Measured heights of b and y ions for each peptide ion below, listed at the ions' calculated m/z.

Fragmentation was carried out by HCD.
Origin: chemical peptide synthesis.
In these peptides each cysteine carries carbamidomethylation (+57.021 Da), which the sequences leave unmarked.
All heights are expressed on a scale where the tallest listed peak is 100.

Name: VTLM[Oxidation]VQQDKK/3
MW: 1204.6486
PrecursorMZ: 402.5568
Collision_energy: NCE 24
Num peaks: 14
138.1075 3 y(2)++
147.1128 7 y(1)
201.1234 12 b(2)
275.2078 12 y(2)
373.2138 3 y(6)++
446.7315 21 y(7)++
461.2428 4 b(4)
503.2735 66 y(8)++
518.2933 8 y(4)
553.7974 100 y(9)++
560.3112 1 b(5)
646.3519 7 y(5)
745.4203 11 y(6)
892.4557 9 y(7)

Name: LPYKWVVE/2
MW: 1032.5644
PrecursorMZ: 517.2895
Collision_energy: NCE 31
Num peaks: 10
148.0604 60 y(1)
211.1441 12 b(2)
247.1288 37 y(2)
460.7475 100 y(7)++
660.3715 20 y(5)
688.3817 12 b(5)
787.4501 33 b(6)
823.4349 30 y(6)
886.5186 7 b(7)
920.4876 21 y(7)

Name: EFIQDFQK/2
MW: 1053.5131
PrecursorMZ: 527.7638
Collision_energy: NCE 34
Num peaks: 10
147.1128 31 y(1)
275.1714 24 y(2)
277.1183 39 b(2)
389.7083 7 y(6)++
390.2024 2 b(3)
422.2398 50 y(3)
537.2667 84 y(4)
665.3253 100 y(5)
778.4094 76 y(6)
925.4778 6 y(7)

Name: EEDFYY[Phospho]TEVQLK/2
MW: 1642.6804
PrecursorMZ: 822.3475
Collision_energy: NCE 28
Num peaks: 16
147.1128 11 y(1)
259.0925 11 b(2)
260.1969 15 y(2)
374.1194 19 b(3)
388.2554 25 y(3)
487.3239 18 y(4)
521.1878 4 b(4)
562.2572 28 y(8)++
616.3665 14 y(5)
635.7914 11 y(9)++
684.2512 4 b(5)
717.4141 53 y(6)
960.4438 100 y(7)
1123.5071 89 y(8)
1270.5756 22 y(9)
1385.6024 18 y(10)

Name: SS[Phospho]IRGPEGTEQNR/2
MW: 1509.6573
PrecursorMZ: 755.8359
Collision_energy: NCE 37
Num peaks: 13
175.1190 30 y(1)
289.1619 4 y(2)
417.2205 25 y(3)
465.7174 4 y(8)++
494.2281 2 y(9)++
546.2631 6 y(4)
572.2787 12 y(10)++
628.8207 34 y(11)++
647.3107 5 y(5)
704.3322 49 y(6)
833.3748 7 y(7)
930.4276 30 y(8)
987.4490 100 y(9)

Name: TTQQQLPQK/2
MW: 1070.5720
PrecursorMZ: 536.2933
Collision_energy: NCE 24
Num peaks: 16
147.1128 10 y(1)
203.1026 33 b(2)
275.1714 4 y(2)
331.1612 6 b(3)
372.2242 100 y(3)
435.2456 64 y(7)++
459.2198 9 b(4)
485.3082 30 y(4)
485.7694 22 y(8)++
587.2784 14 b(5)
613.3668 24 y(5)
700.3624 36 b(6)
741.4254 46 y(6)
869.4839 61 y(7)
925.4738 6 b(8)
970.5316 3 y(8)

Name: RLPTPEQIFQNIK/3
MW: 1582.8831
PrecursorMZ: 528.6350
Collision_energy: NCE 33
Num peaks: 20
147.1128 8 y(1)
260.1969 4 y(2)
270.1924 13 b(2)
283.1765 5 b(5)++
325.1870 7 y(5)++
347.6978 9 b(6)++
374.2398 14 y(3)
381.7291 2 y(6)++
411.7271 5 b(7)++
468.2929 100 b(4)
502.2984 14 y(4)
558.8060 5 y(9)++
649.3668 64 y(5)
694.3882 35 b(6)
762.4509 32 y(6)
822.4468 34 b(7)
890.5094 14 y(7)
935.5309 4 b(8)
1019.5520 4 y(8)
1116.6047 1 y(9)

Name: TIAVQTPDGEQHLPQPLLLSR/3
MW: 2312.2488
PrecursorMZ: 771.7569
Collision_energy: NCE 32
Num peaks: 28
175.1190 5 y(1)
215.1390 55 b(2)
262.1510 5 y(2)
286.1761 57 b(3)
349.7316 1 y(6)++
375.2350 6 y(3)
385.2445 8 b(4)
462.2873 3 y(8)++
488.3191 5 y(4)
513.3031 1 b(5)
518.8293 1 y(9)++
587.3588 2 y(10)++
614.3508 1 b(6)
698.4559 22 y(6)
744.4201 15 y(13)++
801.9335 4 y(14)++
826.5145 2 y(7)
850.4600 49 y(15)++
900.9838 22 y(16)++
923.5673 100 y(8)
965.0131 7 y(17)++
1014.5472 8 y(18)++
1036.6514 19 y(9)
1050.0658 16 y(19)++
1173.7102 11 y(10)
1301.7688 5 y(11)
1487.8329 2 y(13)
1699.9126 5 y(15)

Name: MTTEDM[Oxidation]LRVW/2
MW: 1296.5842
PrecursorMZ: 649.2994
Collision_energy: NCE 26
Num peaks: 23
205.0972 66 y(1)
233.0954 43 b(2)
304.1656 21 y(2)
334.1431 3 b(3)
418.2102 1 y(6)++
460.2667 27 y(3)
463.1857 5 b(4)
482.7315 3 y(7)++
497.7202 14 b(8)++
533.2553 40 y(8)++
547.2545 15 b(9)++
573.3508 18 y(4)
578.2126 5 b(5)
583.7792 17 y(9)++
720.3862 20 y(5)
725.2480 3 b(6)
835.4131 53 y(6)
838.3321 3 b(7)
964.4557 42 y(7)
994.4332 21 b(8)
1065.5034 100 y(8)
1093.5016 26 b(9)
1166.5510 33 y(9)

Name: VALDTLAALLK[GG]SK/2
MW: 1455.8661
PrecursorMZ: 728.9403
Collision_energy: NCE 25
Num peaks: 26
147.1128 5 y(1)
171.1128 19 b(2)
234.1448 21 y(2)
284.1969 10 b(3)
399.2238 18 b(4)
476.2827 34 y(3)
500.2715 18 b(5)
529.8320 3 y(9)++
587.3455 4 y(10)++
589.3668 41 y(4)
613.3555 25 b(6)
643.8876 32 y(11)++
679.4061 11 y(12)++
684.3926 18 b(7)
702.4509 37 y(5)
755.4298 18 b(8)
773.4880 67 y(6)
844.5251 100 y(7)
868.5139 19 b(9)
957.6091 34 y(8)
981.5979 12 b(10)
1058.6569 29 y(9)
1173.6837 33 y(10)
1223.7358 9 b(11)
1286.7678 13 y(11)
1310.7678 2 b(12)

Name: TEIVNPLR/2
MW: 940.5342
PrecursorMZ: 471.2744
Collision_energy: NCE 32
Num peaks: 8
175.1190 10 y(1)
231.0975 78 b(2)
344.1816 12 b(3)
385.2558 24 y(3)
499.2987 48 y(4)
598.3671 85 y(5)
711.4512 100 y(6)
840.4938 8 y(7)

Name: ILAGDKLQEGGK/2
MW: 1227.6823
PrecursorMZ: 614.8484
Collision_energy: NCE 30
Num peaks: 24
147.1128 6 y(1)
204.1343 4 y(2)
227.1754 43 b(2)
261.1557 14 y(3)
298.2125 6 b(3)
380.2216 3 y(7)++
390.1983 7 y(4)
437.7351 2 y(8)++
466.2458 13 y(9)++
470.2609 2 b(5)
501.7644 91 y(10)++
518.2569 9 y(5)
558.3064 76 y(11)++
598.3559 3 b(6)
631.3409 13 y(6)
711.4399 3 b(7)
759.4359 12 y(7)
839.4985 2 b(8)
874.4629 7 y(8)
931.4843 33 y(9)
968.5411 5 b(9)
1002.5214 100 y(10)
1082.5841 2 b(11)
1115.6055 10 y(11)

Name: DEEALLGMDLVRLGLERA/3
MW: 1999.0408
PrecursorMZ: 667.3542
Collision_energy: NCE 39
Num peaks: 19
245.0768 67 b(2)
246.1561 11 y(2)
374.1194 44 b(3)
375.1987 1 y(3)
407.7483 2 y(7)++
445.1565 29 b(4)
457.2825 3 y(8)++
513.8246 43 y(9)++
545.3042 9 y(5)
558.2406 5 b(5)
571.3380 7 y(10)++
636.8583 10 y(11)++
658.3882 10 y(6)
665.3690 100 y(12)++
721.9110 83 y(13)++
778.4531 60 y(14)++
813.9716 39 y(15)++
814.4894 25 y(7)
878.4929 22 y(16)++

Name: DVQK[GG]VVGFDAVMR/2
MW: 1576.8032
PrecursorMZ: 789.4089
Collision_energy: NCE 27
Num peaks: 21
175.1190 6 y(1)
215.1026 8 b(2)
306.1594 7 y(2)
343.1612 13 b(3)
405.2278 3 y(3)
476.2650 10 y(4)
585.2991 19 b(4)
591.2919 13 y(5)
618.3319 15 y(10)++
682.3612 22 y(11)++
684.3675 24 b(5)
731.8954 4 y(12)++
738.3604 12 y(6)
783.4359 18 b(6)
795.3818 100 y(7)
840.4574 4 b(7)
894.4502 96 y(8)
987.5258 5 b(8)
993.5186 72 y(9)
1235.6565 26 y(10)
1363.7151 3 y(11)